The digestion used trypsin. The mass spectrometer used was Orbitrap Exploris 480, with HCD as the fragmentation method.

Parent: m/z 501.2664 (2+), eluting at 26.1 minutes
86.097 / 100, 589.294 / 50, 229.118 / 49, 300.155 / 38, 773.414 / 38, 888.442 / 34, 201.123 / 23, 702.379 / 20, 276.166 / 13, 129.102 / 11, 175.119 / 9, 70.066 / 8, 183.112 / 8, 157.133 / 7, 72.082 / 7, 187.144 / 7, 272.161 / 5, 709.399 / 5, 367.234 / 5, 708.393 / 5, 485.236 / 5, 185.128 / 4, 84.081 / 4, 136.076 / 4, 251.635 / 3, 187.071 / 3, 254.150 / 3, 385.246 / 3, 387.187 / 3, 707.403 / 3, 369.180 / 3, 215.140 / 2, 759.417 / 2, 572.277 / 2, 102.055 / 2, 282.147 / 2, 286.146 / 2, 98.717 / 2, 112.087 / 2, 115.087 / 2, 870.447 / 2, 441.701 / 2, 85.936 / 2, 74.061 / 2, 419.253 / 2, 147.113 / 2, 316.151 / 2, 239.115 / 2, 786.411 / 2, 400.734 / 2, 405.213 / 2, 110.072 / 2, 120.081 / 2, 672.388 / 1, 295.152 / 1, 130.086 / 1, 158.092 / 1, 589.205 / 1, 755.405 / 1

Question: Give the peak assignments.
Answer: 70.066 is imm P | 74.061 is imm T | 86.097 is imm L/I | 102.055 is imm E | 112.087 is imm R-NH3 | 157.133 is internal AL-CO | 158.092 is y1-NH3 | 175.119 is y1 | 185.128 is internal AL | 187.071 is internal DA | 201.123 is a2 | 229.118 is b2 | 251.635 is y4++ | 272.161 is a3 | 276.166 is y2 | 282.147 is b3-H2O | 286.146 is y5-H2O++ | 295.152 is y5++ | 300.155 is b3 | 387.187 is internal DALS | 405.213 is y3 | 485.236 is y4-NH3 | 589.294 is y5 | 702.379 is y6 | 755.405 is y7-H2O | 773.414 is y7 | 888.442 is y8

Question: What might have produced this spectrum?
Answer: IDALSPETR
Match probability: 99%

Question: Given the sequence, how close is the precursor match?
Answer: Calculation gives m/z 501.2667, hence an error of -0.7 ppm.